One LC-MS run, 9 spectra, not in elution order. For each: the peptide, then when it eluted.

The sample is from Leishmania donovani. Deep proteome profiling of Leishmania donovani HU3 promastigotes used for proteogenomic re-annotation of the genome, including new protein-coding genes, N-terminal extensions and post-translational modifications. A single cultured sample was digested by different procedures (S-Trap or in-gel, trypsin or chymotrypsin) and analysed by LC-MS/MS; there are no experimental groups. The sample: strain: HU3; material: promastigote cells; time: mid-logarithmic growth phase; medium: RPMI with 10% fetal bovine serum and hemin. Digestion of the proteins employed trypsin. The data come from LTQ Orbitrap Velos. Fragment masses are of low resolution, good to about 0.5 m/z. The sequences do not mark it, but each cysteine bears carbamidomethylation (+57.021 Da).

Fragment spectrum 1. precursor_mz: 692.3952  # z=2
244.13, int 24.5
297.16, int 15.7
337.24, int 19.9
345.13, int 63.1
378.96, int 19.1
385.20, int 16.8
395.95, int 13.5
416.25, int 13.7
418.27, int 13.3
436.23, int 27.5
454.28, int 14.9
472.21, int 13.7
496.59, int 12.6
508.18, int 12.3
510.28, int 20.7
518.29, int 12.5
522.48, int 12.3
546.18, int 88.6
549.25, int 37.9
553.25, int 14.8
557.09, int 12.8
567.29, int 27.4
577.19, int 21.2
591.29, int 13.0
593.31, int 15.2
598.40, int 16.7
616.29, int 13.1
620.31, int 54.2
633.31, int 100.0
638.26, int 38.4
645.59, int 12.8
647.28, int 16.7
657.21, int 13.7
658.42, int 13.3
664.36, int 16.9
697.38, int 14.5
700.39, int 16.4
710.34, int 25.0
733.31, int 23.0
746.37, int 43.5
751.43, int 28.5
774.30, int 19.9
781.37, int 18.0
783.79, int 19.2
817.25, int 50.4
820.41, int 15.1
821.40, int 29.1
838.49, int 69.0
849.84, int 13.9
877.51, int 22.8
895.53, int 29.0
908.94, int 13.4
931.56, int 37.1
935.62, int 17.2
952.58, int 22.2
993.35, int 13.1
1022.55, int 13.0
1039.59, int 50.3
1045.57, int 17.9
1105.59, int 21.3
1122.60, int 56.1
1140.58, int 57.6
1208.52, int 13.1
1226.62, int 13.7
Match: SAPVVLALSGGSTPK - 0.90
Peak labels:
mz,ion
244.13,y2+ +PK
345.13,y3+ +T
546.18,y6+ +GGS
633.31,y7+ +S
746.37,y8+ +L
817.25,y9+ +A
454.28,b5+
567.29,b6+ +L
638.26,b7+ +A
751.43,b8+ +L
838.49,b9+ +S
895.53,b10+ +G
952.58,b11+ +G
1039.59,b12+ +S
1140.58,b13+ +T
472.21,y5-NH3+
616.29,y7-NH3+
337.24,b4-H2O+
436.23,b5-H2O+
549.25,b6-H2O+
620.31,b7-H2O+
820.41,b9-H2O+
877.51,b10-H2O+
1122.60,b13-H2O+
Elution time: 108.4 minutes

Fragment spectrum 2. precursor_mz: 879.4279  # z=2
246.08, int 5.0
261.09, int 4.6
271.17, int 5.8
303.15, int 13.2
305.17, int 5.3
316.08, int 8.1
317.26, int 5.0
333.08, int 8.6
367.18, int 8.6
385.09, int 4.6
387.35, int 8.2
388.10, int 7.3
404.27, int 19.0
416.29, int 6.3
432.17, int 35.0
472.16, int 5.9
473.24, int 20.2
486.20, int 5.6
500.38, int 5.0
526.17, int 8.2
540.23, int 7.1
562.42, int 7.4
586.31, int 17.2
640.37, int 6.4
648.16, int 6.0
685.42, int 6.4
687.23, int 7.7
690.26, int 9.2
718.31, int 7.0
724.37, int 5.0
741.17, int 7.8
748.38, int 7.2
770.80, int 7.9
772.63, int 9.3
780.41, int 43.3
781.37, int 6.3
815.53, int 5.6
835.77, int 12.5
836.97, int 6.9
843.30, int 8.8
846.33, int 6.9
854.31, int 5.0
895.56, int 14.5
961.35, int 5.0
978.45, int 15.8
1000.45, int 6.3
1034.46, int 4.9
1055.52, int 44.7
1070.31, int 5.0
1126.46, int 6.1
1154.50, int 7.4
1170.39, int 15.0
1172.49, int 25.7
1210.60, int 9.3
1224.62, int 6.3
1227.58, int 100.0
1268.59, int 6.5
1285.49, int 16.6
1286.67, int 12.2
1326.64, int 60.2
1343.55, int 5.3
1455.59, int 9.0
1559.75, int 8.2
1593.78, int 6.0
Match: AFNVVGDCDGHIGIGAR - 0.99
Peak labels:
mz,ion
246.08,y2+ +AR
303.15,y3+ +G
416.29,y4+ +I
473.24,y5+ +G
586.31,y6+ +I
780.41,y8+ +GH
895.56,y9+ +D
1055.52,y10+ +C
1170.39,y11+ +D
1227.58,y12+ +G
1326.64,y13+ +V
333.08,b3+ +AFN
432.17,b4+ +V
978.45,b9+
1172.49,b11+ +GH
1285.49,b12+ +I
1455.59,b14+ +GI
316.08,b3-NH3+
685.42,b7-H2O+
846.33,b8-NH3+
961.35,b9-NH3+
1154.50,b11-H2O+
1268.59,b12-NH3+
305.17,a3+
404.27,a4+
781.37,y8+ 13C
1286.67,b12+ 13C
Elution time: 112.5 minutes

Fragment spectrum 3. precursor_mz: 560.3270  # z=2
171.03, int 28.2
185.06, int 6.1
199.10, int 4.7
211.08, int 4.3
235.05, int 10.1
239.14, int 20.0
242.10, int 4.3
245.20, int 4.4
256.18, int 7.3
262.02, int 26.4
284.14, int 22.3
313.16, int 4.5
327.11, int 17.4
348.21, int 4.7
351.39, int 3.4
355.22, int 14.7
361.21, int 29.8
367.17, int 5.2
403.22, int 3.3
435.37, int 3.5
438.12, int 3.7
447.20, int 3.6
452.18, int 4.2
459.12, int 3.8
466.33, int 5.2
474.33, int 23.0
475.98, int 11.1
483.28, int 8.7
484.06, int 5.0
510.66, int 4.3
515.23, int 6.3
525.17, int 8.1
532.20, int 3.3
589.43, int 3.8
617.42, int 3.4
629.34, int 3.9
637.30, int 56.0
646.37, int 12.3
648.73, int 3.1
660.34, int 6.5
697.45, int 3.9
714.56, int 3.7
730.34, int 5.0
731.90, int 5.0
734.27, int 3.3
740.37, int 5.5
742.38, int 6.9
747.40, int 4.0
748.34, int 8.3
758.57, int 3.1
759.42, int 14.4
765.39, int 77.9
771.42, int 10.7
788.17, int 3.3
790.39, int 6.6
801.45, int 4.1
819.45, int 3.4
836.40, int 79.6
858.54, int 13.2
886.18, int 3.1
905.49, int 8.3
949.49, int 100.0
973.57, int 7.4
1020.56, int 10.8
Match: VALAQYLVDK - 0.99
Peak labels:
mz,ion
262.02,y2+ +DK
361.21,y3+ +V
474.33,y4+ +L
637.30,y5+ +Y
765.39,y6+ +Q
836.40,y7+ +A
949.49,y8+ +L
1020.56,y9+ +A
171.03,b2+ +VA
284.14,b3+ +L
355.22,b4+ +A
483.28,b5+ +Q
646.37,b6+ +Y
759.42,b7+ +L
858.54,b8+ +V
973.57,b9+ +D
747.40,y6-H2O+
748.34,y6-NH3+
819.45,y7-NH3+
629.34,b6-NH3+
742.38,b7-NH3+
256.18,a3+
Elution time: 122.9 minutes

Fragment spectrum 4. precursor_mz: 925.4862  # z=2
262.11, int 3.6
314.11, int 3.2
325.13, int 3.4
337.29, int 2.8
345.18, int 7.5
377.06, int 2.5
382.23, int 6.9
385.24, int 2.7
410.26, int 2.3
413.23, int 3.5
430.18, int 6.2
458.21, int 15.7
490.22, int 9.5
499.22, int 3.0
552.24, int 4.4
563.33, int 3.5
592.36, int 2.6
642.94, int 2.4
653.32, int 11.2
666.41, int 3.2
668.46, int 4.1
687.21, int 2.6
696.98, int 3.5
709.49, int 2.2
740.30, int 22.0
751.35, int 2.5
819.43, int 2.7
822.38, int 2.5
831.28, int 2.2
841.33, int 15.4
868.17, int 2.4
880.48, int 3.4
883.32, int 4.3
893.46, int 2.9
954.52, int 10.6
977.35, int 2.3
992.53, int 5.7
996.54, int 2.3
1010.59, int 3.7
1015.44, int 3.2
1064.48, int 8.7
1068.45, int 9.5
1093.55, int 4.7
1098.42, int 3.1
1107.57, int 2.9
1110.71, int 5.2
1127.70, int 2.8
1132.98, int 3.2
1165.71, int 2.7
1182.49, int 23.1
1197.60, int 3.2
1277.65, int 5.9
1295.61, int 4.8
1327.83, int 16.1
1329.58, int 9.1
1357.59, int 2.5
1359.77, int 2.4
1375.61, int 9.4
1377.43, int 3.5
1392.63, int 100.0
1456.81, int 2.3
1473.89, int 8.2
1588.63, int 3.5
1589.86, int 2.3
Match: VLGGMPINNLTSYLDSR - 0.99
Peak labels:
mz,ion
262.11,y2+ +SR
377.06,y3+ +D
490.22,y4+ +L
653.32,y5+ +Y
740.30,y6+ +S
841.33,y7+ +T
954.52,y8+ +L
1068.45,y9+ +N
1182.49,y10+ +N
1295.61,y11+ +I
1392.63,y12+ +P
696.98,y12++
819.43,y15++ +GGM
458.21,b5+
668.46,b7+ +PI
1197.60,b12+
1473.89,b14+ +YL
1588.63,b15+ +D
1277.65,y11-H2O+
1375.61,y12-NH3+
992.53,b10-NH3+
1093.55,b11-NH3+
1456.81,b14-NH3+
430.18,a5+
Elution time: 165.9 minutes

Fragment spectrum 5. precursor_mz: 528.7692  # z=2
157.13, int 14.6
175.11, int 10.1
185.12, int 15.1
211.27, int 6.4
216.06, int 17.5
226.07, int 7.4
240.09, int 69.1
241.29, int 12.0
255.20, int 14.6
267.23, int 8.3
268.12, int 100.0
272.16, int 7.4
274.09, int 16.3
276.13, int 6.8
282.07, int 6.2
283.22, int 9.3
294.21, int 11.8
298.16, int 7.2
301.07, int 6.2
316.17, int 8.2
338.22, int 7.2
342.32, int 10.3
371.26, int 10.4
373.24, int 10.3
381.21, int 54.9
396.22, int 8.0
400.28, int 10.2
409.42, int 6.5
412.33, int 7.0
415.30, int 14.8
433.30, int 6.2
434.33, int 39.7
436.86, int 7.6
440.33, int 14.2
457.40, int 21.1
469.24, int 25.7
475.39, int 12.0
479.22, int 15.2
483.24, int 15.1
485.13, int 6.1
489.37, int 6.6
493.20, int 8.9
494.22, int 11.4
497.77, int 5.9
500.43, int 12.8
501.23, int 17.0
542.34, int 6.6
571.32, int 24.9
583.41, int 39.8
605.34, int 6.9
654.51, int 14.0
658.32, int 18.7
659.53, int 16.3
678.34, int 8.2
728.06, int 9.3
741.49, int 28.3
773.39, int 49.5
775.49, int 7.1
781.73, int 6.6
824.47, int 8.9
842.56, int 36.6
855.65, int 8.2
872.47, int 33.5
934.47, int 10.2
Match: ALVDSHCVR - 0.99
Peak labels:
mz,ion
175.11,y1+ +R
274.09,y2+ +V
434.33,y3+ +C
571.32,y4+ +H
658.32,y5+ +S
773.39,y6+ +D
872.47,y7+ +V
436.86,y7++
185.12,b2+ +AL
381.21,b4-H2O+
605.34,b6-H2O+
371.26,a4+
157.13,a2+ or y1-H2O+
Elution time: 35.2 minutes

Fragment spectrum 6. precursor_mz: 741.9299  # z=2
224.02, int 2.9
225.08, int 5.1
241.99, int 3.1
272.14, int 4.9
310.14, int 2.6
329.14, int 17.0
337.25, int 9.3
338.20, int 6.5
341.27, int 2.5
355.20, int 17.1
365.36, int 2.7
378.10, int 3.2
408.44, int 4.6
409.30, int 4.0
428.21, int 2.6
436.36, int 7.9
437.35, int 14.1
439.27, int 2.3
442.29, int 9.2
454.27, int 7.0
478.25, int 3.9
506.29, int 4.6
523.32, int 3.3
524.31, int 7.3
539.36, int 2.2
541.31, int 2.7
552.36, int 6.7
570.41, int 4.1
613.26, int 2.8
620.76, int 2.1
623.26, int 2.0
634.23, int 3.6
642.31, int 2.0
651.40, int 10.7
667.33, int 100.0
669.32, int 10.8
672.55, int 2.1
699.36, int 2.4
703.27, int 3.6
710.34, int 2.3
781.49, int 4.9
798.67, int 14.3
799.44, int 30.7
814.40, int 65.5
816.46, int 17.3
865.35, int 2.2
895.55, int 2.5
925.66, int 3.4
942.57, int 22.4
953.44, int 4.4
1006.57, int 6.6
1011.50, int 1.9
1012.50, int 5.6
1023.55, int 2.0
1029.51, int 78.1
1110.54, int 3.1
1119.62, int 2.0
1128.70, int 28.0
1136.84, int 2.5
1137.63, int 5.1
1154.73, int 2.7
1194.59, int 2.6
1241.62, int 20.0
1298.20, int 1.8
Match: QLLVSQFPQLGPR - 0.99
Peak labels:
mz,ion
272.14,y2+ +PR
329.14,y3+ +G
442.29,y4+ +L
570.41,y5+ +Q
667.33,y6+ +P
814.40,y7+ +F
942.57,y8+ +Q
1029.51,y9+ +S
1128.70,y10+ +V
1241.62,y11+ +L
241.99,b2+ +QL
355.20,b3+ +L
454.27,b4+ +V
541.31,b5+ +S
669.32,b6+ +Q
816.46,b7+ +F
1154.73,b10+ +PQL
552.36,y5-H2O+
1011.50,y9-H2O+
1012.50,y9-NH3+
1110.54,y10-H2O+
224.02,b2-H2O+
225.08,b2-NH3+
337.25,b3-H2O+
436.36,b4-H2O+
437.35,b4-NH3+
523.32,b5-H2O+
524.31,b5-NH3+
651.40,b6-H2O+
799.44,b7-NH3+
895.55,b8-H2O+
1023.55,b9-H2O+
1137.63,b10-NH3+
1194.59,b11-NH3+
Elution time: 150.2 minutes

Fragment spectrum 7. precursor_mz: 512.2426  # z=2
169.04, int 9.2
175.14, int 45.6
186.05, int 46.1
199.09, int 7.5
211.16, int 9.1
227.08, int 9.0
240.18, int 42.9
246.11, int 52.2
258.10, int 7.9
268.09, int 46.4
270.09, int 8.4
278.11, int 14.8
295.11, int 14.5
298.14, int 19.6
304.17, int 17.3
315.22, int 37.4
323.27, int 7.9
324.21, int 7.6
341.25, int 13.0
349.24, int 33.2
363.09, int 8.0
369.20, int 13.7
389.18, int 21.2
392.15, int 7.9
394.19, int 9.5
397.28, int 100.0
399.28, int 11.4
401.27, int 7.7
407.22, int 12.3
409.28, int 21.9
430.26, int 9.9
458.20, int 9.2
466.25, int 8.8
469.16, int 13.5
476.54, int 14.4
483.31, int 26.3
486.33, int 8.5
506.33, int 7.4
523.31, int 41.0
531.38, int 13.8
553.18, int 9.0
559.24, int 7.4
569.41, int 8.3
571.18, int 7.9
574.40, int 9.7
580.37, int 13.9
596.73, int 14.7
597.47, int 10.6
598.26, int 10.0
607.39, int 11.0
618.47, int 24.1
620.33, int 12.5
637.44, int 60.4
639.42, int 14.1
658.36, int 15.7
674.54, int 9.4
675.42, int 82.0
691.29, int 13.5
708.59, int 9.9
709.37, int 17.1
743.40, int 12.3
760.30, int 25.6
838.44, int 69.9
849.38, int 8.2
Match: ANYGSTDPAK - 0.99
Peak labels:
mz,ion
315.22,y3+ +PAK
430.26,y4+ +D
531.38,y5+ +T
618.47,y6+ +S
675.42,y7+ +G
838.44,y8+ +Y
186.05,b2+ +AN
349.24,b3+ +Y
709.37,b7+
658.36,y7-NH3+
169.04,b2-NH3+
389.18,b4-NH3+
691.29,b7-H2O+
Elution time: 24.1 minutes

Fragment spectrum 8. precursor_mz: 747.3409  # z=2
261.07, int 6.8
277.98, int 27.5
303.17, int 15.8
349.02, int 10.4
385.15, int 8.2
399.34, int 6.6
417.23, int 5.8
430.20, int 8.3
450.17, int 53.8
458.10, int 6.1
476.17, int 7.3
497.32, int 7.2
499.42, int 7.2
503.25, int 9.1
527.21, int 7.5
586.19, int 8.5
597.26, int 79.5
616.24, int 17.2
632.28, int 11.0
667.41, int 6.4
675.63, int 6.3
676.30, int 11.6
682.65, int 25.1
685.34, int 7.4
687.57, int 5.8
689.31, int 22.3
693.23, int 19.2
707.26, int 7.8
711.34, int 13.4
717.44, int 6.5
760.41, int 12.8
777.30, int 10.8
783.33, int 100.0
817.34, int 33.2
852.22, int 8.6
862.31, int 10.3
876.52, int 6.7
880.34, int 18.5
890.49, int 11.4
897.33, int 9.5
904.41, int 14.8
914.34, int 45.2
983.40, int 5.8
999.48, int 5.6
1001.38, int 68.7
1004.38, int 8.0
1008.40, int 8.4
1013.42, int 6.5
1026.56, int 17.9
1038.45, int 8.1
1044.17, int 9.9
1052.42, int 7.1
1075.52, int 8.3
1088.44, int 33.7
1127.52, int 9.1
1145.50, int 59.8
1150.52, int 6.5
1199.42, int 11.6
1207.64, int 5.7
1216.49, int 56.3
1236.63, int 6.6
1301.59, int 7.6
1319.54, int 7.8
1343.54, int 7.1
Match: YNAGSSMWFFQR - 0.99
Peak labels:
mz,ion
303.17,y2+ +QR
450.17,y3+ +F
597.26,y4+ +F
783.33,y5+ +W
914.34,y6+ +M
1001.38,y7+ +S
1088.44,y8+ +S
1145.50,y9+ +G
1216.49,y10+ +A
277.98,b2+ +YN
349.02,b3+ +A
711.34,b7+
897.33,b8+ +W
1319.54,b11+ +FFQ
983.40,y7-H2O+
1127.52,y9-H2O+
1199.42,y10-NH3+
261.07,b2-NH3+
476.17,b5-NH3+
693.23,b7-H2O+
880.34,b8-NH3+
1301.59,b11-H2O+
Elution time: 155.9 minutes

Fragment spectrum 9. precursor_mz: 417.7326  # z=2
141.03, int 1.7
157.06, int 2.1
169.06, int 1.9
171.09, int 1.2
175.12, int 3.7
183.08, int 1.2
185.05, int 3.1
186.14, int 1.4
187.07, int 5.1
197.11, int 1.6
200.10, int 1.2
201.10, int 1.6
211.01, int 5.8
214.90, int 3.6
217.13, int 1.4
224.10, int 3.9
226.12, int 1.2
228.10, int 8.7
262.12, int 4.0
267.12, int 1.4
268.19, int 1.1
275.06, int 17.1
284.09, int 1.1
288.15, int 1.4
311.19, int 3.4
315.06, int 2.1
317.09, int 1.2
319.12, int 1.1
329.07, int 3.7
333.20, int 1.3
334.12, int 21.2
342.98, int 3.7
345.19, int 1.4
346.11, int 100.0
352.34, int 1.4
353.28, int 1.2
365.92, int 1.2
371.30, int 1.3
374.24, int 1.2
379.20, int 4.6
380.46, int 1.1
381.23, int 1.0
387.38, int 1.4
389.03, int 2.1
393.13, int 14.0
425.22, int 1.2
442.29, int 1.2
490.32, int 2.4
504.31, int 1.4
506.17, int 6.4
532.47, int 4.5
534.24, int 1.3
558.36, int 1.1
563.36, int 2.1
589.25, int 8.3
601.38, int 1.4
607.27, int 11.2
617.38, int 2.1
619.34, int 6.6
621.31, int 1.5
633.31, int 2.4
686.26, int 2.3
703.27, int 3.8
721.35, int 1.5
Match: LNTIMSR - 0.99
Peak labels:
mz,ion
175.12,y1+ +R
262.12,y2+ +S
393.13,y3+ +M
506.17,y4+ +I
607.27,y5+ +T
228.10,b2+ +LN
329.07,b3+ +T
157.06,y1-H2O+
589.25,y5-H2O+
703.27,y6-H2O+
211.01,b2-NH3+
311.19,b3-H2O+
Elution time: 49.8 minutes